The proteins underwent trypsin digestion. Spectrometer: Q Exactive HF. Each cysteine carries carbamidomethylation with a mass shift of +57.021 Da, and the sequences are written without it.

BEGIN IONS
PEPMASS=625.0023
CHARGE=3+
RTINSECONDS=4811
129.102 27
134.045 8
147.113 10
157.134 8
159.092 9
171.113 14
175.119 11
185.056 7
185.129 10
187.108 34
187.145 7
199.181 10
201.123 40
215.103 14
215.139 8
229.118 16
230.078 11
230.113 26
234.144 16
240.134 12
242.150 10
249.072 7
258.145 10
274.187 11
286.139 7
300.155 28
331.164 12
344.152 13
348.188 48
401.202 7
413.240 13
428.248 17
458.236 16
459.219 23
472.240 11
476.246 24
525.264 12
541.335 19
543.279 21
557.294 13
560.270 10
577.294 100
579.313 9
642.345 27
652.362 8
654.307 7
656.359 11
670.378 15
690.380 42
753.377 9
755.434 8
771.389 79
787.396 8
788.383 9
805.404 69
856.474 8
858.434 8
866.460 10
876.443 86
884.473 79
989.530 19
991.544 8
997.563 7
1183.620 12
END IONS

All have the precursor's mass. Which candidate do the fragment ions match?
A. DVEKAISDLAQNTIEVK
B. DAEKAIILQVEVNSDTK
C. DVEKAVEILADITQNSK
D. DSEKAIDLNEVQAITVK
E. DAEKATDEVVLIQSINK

Candidate C. Match counts for b and y ions: 7 for A, 1 for B, 17 for C, 1 for D and 1 for E.

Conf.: near certain, 99%
Ions assigned: y1 147.113, y2 234.144, y3 348.188, y4 476.246, y5 577.294, y6 690.380, y7 805.404, y8 876.443, y9 989.530, b2 215.103, b4 472.240, b5 543.279, b6 642.345, b7 771.389, b8 884.473, b9 997.563, b11 1183.620, y1-18 129.102, y3-17 331.164, y4-18 458.236, y4-17 459.219, y4-17^2 230.113, y5-17 560.270, y7-18 787.396, y7-17 788.383, y8-18 858.434, b5-18 525.264, b7-18 753.377, b8-18 866.460, a2 187.108, a8 856.474, LA-28 internal 157.134, AV internal 171.113, LA internal 185.129, IT-28 internal 187.145, VE-28 internal 201.123, IT internal 215.139, VE internal 229.118, EK-18 internal 240.134, EK internal 258.145, AVE internal 300.155, ADIT internal 401.202, AVEI internal 413.240, VEKA internal 428.248